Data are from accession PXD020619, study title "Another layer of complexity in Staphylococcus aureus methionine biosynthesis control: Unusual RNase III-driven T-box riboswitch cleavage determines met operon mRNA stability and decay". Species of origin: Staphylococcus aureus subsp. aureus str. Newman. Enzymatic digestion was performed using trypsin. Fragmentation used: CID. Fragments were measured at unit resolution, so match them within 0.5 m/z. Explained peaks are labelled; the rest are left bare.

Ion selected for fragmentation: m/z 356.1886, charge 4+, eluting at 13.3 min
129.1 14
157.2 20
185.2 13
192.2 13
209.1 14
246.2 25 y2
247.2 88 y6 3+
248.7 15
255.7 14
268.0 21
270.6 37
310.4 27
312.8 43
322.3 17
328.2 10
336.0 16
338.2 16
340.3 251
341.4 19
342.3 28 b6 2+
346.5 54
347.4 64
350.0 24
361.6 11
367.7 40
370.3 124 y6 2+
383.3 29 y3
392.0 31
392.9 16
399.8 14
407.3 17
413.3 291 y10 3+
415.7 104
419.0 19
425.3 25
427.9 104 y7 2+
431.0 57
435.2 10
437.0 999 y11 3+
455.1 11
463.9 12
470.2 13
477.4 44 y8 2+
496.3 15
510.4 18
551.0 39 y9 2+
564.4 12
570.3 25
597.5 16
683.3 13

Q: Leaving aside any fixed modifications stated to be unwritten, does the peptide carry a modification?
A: Yes, it carries oxidation on M4.

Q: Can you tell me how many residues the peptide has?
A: Residue count: 12.

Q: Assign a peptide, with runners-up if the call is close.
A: LAHM[Oxidation]VDDKLHAR
Estimated confidence: 99%